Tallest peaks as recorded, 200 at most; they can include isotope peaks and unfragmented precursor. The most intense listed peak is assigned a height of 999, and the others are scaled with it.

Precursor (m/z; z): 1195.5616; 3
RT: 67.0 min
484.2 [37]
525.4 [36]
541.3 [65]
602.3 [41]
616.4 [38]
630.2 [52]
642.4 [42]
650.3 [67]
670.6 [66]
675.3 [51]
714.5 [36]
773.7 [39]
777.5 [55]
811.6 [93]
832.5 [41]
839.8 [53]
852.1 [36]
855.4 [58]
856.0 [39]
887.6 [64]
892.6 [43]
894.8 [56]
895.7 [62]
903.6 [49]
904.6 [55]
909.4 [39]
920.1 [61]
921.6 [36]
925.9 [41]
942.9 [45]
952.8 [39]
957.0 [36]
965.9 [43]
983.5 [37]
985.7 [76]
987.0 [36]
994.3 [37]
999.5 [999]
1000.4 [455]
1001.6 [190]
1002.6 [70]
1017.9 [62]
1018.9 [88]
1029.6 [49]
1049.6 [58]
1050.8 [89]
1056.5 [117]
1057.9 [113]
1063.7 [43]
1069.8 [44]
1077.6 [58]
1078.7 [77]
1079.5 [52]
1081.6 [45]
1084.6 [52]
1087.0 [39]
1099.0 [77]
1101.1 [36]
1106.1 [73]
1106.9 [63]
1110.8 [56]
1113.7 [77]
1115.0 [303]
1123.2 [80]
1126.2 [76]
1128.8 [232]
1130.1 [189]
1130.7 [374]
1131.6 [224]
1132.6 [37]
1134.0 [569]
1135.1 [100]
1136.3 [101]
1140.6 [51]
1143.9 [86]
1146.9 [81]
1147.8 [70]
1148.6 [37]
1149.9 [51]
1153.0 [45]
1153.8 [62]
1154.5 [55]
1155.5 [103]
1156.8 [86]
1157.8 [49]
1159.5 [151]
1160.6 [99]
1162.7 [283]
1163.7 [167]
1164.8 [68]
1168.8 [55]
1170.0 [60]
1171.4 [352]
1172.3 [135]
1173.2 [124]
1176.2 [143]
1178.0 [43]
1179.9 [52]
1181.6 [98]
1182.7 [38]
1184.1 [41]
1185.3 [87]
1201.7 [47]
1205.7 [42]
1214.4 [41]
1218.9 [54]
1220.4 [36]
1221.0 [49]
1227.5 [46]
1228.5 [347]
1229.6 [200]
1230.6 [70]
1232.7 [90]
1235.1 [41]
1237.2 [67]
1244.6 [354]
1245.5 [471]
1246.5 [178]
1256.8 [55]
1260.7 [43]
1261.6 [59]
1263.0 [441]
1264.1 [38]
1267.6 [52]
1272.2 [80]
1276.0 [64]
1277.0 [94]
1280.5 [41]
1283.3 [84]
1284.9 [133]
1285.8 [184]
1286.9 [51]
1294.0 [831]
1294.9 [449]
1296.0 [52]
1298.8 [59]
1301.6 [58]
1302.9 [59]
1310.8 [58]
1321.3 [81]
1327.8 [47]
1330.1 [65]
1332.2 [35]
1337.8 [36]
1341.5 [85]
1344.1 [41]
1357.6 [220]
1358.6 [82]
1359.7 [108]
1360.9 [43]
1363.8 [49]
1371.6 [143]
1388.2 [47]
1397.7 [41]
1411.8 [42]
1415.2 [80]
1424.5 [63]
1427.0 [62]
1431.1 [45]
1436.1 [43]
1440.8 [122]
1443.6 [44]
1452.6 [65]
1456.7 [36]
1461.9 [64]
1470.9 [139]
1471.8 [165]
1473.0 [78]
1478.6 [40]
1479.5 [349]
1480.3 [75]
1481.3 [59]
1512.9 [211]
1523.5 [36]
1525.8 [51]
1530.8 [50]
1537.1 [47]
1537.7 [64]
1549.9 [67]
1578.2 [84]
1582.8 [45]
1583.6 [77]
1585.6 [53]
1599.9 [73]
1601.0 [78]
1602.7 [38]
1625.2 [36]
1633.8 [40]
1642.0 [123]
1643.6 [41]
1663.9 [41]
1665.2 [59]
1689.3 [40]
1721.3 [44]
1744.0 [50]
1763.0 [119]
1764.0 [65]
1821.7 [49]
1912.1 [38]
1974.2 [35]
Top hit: ADAQQNKFNKDQQ[+0.9840]SAFYEILNMPNLNEEQR
Confidence: 35%
Lower-ranked matches: ADAQQNKFN[+0.9840]KDQQSAFYEILNMPNLNEEQR, 30%; ADAQQNKFNKDQ[+0.9840]QSAFYEILNMPNLNEEQR, 15%
The doubt is over which residue is modified.
Neutral mass: 3583.663 Da
Assignments under the best match: 675.3 -> y5, 999.5 -> y8, 1000.4 -> y8 isotope, 1057.9 -> b18^2, 1099.0 -> y18^2, 1115.0 -> b19^2, 1134.0 -> y28^3, 1171.4 -> b20^2, 1228.5 -> b21^2, 1232.7 -> a11, 1244.6 -> y10, 1260.7 -> b11, 1284.9 -> y21^2 or b22-H2O^2, 1294.0 -> b22^2, 1341.5 -> y22^2, 1357.6 -> y11, 1358.6 -> y11 isotope, 1371.6 -> b12-NH3, 1479.5 -> y24^2, 1512.9 -> b26^2, 1642.0 -> b28^2, 1763.0 -> y14, 1764.0 -> y14 isotope

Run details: Organism: Homo sapiens. Sample details: material: breast cancer cell line chromatin; extract: chromatin immunoprecipitation (RIME). Digestion was done with trypsin. Fragmentation was carried out by CID, with LTQ Orbitrap Velos as the instrument. Fragment m/z values are accurate only to about 0.5.